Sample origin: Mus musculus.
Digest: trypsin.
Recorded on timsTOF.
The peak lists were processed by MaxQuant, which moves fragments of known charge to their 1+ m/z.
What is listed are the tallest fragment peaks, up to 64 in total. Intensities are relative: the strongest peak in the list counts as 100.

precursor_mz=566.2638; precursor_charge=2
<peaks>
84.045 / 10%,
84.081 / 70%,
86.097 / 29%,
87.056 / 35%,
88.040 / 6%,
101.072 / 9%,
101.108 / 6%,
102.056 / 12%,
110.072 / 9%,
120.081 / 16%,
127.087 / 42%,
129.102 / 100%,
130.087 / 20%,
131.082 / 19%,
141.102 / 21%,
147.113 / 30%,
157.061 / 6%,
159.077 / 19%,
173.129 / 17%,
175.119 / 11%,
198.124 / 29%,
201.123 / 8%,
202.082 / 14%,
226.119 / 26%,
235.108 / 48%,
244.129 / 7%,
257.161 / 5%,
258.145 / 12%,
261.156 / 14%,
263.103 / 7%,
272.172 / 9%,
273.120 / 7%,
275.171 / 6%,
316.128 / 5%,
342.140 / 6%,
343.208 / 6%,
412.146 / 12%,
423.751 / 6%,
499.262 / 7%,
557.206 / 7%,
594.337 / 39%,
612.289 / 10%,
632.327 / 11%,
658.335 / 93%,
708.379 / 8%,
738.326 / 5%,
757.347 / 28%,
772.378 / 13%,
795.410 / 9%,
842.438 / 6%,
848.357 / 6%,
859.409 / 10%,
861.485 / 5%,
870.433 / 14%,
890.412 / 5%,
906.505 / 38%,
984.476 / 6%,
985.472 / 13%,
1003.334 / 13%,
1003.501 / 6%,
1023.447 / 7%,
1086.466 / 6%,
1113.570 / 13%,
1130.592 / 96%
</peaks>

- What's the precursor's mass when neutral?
  Evaluating 2 × (m/z − 1.00728) gives 1130.513 Da.

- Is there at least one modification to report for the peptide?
  Yes, it bears oxidation on M8.

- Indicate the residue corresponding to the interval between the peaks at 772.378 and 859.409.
  Taking the difference yields 87.031, in agreement with serine (S), residue mass 87.032.

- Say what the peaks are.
  87.056 (imm N); 131.082 (a2); 159.077 (b2); 175.119 (y1); 272.172 (y2); 273.120 (b3); 342.140 (b4-H2O); 343.208 (y3); 594.337 (y6-CH4SO); 658.335 (y6); 708.379 (y7-CH4SO); 772.378 (y7); 795.410 (y8-CH4SO); 859.409 (y8)

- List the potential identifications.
  SANSNPAM[Oxidation]APR
ID confidence: confident

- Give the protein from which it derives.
  Somatostatin (Sst, P60041), residues 89 to 99.